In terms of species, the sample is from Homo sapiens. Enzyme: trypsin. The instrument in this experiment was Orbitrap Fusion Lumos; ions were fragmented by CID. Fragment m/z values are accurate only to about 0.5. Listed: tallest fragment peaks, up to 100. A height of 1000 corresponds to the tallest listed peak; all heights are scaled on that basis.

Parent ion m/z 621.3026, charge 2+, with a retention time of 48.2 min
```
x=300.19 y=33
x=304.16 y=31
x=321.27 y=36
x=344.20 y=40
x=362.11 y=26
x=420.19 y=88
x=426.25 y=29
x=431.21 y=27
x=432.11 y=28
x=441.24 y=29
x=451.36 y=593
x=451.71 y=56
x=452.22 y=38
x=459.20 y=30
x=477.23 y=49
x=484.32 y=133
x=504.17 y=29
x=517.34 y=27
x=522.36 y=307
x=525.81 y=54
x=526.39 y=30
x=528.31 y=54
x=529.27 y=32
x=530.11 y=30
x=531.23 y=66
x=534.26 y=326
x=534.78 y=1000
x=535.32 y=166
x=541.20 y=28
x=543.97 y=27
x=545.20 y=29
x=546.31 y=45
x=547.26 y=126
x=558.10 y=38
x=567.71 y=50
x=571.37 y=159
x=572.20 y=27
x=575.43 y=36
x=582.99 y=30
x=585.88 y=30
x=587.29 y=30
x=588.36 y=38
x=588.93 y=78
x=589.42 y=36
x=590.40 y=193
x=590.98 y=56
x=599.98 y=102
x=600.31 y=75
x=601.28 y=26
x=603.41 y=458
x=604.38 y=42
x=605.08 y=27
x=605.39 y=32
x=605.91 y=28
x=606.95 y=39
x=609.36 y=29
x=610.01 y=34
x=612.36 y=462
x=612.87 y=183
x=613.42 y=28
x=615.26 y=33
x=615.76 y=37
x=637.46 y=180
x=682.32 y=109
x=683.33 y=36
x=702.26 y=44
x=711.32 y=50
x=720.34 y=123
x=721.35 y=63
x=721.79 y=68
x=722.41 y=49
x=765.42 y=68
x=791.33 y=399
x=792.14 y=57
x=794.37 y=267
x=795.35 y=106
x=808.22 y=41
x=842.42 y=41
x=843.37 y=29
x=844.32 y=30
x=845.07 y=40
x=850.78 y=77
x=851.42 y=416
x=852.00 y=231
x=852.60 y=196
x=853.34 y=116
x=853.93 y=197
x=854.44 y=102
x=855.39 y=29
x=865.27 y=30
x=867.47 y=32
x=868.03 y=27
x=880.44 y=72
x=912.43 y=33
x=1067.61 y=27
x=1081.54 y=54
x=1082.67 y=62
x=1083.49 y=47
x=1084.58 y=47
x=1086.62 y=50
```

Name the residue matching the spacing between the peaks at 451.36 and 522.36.
The difference is 71.00, which corresponds to alanine (A), residue mass 71.04.

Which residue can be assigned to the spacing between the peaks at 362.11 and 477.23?
Here the gap is 115.12, a match for aspartate (D) with its residue mass of 115.03.

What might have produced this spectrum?
1. (ac)-MTSDQDAK(tmtpro)	0.99

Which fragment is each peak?
451.36 = y1, 522.36 = y2, 637.46 = y3, 765.42 = y4, 880.44 = y5, 484.32 = y6(2+), 534.78 = y7(2+), 362.11 = b3, 477.23 = b4, 720.34 = b6, 791.33 = b7, 344.20 = b3-H2O, 459.20 = b4-H2O, 587.29 = b5-H2O, 702.26 = b6-H2O, 612.36 = parent-H2O(2+), 721.35 = b6 isotope, 792.14 = b7 isotope